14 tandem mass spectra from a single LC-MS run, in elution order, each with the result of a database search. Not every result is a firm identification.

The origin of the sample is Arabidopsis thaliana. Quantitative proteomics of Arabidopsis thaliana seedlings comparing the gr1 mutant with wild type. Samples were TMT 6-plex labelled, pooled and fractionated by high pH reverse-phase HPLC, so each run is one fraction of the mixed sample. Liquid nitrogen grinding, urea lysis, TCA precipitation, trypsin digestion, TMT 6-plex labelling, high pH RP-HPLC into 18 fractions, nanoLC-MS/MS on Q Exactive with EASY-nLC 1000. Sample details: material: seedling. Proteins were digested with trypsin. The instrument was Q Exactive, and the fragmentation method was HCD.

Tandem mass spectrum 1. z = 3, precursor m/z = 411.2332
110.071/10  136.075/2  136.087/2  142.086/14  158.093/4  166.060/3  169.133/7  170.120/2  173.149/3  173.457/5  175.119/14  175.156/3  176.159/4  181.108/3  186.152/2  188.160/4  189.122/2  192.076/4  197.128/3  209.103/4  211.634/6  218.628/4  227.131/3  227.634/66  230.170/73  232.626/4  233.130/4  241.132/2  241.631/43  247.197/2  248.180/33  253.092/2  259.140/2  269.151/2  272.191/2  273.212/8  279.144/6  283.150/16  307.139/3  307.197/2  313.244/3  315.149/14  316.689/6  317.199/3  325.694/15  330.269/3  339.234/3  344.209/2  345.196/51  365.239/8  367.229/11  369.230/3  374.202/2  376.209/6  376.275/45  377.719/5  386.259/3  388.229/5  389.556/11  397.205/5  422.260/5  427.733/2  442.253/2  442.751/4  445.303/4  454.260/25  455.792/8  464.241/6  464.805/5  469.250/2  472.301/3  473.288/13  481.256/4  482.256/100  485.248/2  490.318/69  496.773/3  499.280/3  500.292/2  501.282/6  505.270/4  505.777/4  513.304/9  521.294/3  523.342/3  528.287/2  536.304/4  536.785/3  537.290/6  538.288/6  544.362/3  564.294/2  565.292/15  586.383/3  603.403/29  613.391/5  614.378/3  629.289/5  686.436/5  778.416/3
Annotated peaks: none
Candidates: unidentified

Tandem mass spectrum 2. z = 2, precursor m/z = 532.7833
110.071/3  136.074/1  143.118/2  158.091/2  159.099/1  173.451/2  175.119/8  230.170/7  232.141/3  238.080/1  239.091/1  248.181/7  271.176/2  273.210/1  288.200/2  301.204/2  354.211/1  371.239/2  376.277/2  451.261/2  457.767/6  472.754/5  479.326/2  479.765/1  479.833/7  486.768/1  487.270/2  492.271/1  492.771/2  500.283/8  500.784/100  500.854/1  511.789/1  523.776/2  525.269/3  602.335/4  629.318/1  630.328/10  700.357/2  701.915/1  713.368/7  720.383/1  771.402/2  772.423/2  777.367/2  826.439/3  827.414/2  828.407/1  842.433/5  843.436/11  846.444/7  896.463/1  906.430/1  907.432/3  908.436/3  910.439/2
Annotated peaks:
* 175.12 = y1
* 288.20 = y2
* 301.20 = b1
* 630.33 = b4
* 777.37 = b5
* 158.09 = y1-17
* 271.18 = y2-17
* 371.24 = y3-64
* 500.28 = y4-64
* 700.36 = y6-64
* 713.37 = b5-64
* 273.21 = a1
* 602.34 = a4
* 500.78 = p-64^2
* 523.78 = p-18^2
* 230.17 = tag ion
Candidates:
* (tmt)-AAEEM(ox)IR - 0.60

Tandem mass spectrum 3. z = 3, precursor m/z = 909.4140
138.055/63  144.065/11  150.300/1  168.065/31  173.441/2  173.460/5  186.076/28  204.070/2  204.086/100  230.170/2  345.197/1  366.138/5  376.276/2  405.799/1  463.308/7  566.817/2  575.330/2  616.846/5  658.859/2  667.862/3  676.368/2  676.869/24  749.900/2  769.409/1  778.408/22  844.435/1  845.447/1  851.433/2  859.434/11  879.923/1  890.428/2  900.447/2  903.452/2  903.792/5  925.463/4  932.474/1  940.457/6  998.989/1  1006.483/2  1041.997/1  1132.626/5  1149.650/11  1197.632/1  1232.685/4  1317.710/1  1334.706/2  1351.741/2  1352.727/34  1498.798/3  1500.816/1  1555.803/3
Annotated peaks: none
Candidates: not identified

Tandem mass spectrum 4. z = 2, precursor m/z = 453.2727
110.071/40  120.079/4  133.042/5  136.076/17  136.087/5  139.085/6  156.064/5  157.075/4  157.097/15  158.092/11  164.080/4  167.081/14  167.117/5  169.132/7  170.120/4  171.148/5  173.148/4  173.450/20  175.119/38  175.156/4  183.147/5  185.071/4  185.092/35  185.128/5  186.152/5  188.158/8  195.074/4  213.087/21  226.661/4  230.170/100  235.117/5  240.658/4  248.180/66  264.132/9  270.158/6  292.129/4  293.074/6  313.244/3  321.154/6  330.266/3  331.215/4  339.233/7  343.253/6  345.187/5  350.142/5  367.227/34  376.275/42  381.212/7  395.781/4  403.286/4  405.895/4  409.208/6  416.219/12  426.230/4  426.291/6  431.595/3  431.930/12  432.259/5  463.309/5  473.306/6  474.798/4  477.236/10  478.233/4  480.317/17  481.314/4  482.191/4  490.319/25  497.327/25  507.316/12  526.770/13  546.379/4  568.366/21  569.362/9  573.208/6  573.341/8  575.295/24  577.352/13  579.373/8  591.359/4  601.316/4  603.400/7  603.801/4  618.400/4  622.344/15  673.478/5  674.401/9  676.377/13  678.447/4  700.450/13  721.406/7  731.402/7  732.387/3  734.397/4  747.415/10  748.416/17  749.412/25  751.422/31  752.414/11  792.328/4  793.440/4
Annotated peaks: none
Candidates: unidentified

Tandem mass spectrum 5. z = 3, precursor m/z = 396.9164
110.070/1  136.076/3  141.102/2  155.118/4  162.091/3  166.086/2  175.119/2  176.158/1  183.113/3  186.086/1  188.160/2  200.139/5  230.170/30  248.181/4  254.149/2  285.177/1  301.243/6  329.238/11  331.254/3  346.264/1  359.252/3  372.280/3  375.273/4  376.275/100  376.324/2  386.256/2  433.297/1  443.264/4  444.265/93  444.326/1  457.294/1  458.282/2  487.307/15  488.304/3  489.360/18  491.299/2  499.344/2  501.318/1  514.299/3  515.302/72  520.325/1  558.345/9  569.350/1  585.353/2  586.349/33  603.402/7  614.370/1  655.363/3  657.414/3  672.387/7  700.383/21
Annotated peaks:
* 376.28 = y1
* 489.36 = y2
* 603.40 = y3
* 329.24 = b1
* 444.27 = b2
* 515.30 = b3
* 700.38 = b5
* 359.25 = y1-17
* 657.41 = y4-17
* 301.24 = a1
* 487.31 = a3
* 672.39 = a5
* 186.09 = AN internal
* 230.17 = tag ion
Candidates:
* (tmt)-VDAANIK(tmt) - 0.85

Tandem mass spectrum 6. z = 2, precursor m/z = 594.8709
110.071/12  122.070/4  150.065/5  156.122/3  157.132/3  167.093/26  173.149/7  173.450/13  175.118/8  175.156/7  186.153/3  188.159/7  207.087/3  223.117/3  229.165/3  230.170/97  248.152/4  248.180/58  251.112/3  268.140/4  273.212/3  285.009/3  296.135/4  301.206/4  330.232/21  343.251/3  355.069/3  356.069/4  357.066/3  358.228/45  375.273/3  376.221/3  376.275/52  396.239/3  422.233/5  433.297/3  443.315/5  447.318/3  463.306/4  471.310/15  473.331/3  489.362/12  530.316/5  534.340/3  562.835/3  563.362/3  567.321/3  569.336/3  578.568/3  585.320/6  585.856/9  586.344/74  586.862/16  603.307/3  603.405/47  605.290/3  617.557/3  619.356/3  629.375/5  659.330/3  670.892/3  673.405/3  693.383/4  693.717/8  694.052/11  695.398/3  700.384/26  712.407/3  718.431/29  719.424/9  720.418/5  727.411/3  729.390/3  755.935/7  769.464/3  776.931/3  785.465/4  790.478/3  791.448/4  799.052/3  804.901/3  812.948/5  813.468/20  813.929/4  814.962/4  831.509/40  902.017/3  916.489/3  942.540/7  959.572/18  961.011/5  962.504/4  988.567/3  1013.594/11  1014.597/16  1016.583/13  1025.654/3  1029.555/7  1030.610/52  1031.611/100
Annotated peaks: none
Candidates: no confident match

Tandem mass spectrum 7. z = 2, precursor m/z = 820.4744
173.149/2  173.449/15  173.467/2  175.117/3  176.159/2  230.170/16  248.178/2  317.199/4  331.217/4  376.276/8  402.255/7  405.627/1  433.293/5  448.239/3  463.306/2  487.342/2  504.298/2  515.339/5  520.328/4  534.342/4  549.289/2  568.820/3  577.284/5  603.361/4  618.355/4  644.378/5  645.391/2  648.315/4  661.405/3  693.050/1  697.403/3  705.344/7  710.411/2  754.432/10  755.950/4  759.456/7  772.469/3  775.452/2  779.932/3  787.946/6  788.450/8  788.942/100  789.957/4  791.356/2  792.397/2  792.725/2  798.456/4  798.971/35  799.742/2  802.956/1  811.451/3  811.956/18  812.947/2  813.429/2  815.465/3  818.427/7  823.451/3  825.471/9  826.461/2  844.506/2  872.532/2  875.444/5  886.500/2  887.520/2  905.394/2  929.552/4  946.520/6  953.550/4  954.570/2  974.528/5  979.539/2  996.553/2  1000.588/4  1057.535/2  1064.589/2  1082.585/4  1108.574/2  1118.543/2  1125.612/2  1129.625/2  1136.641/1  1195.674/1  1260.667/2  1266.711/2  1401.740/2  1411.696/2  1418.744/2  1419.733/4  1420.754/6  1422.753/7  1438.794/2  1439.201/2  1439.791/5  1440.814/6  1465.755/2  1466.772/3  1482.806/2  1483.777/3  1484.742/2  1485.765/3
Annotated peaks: none
Candidates: unknown

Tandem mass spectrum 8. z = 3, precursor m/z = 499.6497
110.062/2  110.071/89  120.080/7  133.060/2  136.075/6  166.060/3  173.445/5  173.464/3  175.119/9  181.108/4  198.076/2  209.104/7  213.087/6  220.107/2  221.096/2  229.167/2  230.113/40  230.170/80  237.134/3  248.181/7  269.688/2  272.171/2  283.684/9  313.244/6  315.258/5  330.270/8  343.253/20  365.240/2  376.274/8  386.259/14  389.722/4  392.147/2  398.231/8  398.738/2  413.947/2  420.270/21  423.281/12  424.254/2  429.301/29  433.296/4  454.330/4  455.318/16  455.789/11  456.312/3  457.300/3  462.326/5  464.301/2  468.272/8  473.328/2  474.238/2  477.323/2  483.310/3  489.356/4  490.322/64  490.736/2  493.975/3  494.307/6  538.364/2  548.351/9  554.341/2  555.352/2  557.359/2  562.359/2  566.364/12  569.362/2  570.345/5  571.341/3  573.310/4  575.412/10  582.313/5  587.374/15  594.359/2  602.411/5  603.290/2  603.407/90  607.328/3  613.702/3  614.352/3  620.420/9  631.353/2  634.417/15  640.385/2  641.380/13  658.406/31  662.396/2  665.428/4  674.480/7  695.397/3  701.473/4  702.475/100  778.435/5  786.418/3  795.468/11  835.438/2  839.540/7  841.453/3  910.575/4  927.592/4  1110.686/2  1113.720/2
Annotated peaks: none
Candidates: none found

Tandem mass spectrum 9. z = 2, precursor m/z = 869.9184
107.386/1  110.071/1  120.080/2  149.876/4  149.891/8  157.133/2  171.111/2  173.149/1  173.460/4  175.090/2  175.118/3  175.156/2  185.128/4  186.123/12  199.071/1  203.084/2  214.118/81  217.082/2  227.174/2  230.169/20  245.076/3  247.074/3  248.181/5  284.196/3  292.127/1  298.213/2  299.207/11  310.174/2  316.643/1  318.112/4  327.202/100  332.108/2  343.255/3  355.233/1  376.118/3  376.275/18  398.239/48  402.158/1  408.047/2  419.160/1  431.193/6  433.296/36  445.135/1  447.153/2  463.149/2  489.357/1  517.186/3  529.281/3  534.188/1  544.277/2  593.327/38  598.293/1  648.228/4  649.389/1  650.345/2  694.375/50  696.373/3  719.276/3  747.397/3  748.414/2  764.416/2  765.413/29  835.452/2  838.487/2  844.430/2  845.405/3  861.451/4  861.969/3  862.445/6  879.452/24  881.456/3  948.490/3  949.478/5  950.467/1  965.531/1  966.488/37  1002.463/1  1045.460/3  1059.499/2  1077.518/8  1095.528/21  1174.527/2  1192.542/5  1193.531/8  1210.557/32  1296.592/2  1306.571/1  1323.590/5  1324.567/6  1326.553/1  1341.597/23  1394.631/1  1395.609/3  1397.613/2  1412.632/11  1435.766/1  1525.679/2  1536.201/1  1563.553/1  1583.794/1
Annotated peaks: none
Candidates: no peptide assigned

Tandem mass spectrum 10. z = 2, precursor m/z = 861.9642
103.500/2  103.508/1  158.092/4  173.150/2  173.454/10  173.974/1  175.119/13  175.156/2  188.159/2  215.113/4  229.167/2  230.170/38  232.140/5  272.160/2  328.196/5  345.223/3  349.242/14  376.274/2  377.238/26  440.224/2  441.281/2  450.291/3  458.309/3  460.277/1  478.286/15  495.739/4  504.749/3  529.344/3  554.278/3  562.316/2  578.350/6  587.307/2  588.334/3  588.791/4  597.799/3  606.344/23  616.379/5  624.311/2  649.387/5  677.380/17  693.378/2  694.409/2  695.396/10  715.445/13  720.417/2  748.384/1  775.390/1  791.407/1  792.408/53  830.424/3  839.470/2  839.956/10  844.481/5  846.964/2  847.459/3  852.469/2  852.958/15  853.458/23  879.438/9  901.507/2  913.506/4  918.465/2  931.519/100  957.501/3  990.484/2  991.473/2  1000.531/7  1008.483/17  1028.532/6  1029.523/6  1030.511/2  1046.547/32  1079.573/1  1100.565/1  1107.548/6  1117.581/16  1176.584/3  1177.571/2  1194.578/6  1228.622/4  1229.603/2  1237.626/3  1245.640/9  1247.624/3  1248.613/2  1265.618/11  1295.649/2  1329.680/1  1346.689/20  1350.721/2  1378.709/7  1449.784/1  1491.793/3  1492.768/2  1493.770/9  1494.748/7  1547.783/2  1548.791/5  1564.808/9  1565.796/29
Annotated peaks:
* 175.12 = y1
* 345.22 = y3
* 458.31 = y4
* 529.34 = y5
* 616.38 = y6
* 931.52 = y9
* 792.41 = b6
* 1107.55 = b9
* 1194.58 = b10
* 1265.62 = b11
* 1378.71 = b12
* 1548.79 = b14
* 158.09 = y1-17
* 328.20 = y3-17
* 441.28 = y4-17
* 913.51 = y9-18
* 1329.68 = y14-17
* 1176.58 = b10-18
* 1247.62 = b11-18
* 1237.63 = a11
* 852.96 = p-18^2
* 853.46 = p-17^2
* 272.16 = VTA internal
* 230.17 = tag ion
Candidates:
* (tmt)-M(ox)SVTAGVSESAIAVR - 0.50
* (tmt)-M(ox)SVTAGSVESAIAVR - 0.05
The order of two neighbouring residues is in doubt.

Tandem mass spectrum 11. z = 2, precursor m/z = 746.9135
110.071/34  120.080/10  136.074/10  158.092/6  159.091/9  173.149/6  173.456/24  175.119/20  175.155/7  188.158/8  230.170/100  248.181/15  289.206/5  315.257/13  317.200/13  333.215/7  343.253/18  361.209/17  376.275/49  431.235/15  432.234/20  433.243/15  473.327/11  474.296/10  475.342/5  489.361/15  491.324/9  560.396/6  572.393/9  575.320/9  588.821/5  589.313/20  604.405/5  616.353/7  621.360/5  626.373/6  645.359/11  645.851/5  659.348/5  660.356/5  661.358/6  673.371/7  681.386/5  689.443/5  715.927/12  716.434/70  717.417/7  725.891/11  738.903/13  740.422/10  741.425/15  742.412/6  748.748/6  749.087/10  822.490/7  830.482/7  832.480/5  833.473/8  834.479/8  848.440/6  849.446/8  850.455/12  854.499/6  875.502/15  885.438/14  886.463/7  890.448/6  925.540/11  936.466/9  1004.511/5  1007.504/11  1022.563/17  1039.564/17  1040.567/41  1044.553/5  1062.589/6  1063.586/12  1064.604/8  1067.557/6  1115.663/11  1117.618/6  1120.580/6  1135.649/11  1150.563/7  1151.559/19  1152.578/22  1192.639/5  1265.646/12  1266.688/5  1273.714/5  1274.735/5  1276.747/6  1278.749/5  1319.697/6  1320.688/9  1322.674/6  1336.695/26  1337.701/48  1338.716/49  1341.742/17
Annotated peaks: none
Candidates: no peptide assigned

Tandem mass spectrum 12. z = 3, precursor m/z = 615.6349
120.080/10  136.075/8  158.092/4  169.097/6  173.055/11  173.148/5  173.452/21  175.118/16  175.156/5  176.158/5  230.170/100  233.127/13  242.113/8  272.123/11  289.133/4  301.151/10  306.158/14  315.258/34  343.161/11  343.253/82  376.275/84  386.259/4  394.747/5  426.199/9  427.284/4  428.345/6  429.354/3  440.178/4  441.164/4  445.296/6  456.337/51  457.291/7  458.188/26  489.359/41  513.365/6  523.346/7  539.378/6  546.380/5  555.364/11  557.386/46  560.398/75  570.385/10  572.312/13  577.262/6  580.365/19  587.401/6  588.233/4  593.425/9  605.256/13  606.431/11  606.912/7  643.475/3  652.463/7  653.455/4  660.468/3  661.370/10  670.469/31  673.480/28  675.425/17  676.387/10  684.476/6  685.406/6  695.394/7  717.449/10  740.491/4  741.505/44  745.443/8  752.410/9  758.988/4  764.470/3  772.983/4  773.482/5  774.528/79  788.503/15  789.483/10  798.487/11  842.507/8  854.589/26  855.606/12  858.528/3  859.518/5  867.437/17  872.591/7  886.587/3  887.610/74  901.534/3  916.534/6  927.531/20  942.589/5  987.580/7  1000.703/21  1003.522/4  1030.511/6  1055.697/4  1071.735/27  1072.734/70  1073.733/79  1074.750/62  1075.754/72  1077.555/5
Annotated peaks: none
Candidates: not identified

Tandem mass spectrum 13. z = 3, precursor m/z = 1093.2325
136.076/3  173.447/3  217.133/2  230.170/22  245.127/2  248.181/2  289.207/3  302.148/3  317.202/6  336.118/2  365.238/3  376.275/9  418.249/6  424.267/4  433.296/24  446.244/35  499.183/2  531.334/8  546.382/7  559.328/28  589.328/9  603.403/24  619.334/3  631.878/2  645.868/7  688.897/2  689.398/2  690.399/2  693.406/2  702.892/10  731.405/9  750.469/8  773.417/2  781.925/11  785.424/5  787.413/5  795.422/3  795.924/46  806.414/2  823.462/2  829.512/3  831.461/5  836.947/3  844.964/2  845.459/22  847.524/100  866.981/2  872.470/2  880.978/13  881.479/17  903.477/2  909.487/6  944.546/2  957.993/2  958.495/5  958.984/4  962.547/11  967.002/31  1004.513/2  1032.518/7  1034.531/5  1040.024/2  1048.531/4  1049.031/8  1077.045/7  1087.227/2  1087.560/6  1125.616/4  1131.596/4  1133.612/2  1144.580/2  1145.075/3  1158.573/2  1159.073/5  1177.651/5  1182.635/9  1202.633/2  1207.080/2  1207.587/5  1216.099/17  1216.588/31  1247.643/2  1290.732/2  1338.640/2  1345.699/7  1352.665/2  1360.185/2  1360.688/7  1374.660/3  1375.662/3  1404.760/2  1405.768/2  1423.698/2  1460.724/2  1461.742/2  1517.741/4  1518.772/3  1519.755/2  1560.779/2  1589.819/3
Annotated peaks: none
Candidates: unidentified

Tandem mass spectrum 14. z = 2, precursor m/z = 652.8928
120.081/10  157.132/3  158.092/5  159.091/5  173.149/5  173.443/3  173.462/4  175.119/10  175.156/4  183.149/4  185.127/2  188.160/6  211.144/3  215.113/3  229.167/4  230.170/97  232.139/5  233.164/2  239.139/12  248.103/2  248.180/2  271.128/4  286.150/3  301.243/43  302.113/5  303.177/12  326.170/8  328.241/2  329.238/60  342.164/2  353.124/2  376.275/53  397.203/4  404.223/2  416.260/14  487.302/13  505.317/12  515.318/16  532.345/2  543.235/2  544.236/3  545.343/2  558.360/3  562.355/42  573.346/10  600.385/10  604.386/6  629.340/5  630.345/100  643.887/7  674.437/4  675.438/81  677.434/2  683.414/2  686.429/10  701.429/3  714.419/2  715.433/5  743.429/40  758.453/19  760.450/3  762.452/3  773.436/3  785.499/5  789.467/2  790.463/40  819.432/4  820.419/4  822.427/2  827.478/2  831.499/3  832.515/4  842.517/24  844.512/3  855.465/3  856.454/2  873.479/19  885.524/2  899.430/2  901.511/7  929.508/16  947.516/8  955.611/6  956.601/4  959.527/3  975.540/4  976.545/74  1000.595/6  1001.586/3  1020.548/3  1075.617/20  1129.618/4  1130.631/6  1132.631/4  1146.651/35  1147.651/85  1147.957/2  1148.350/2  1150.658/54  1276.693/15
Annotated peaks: none
Candidates: no confident match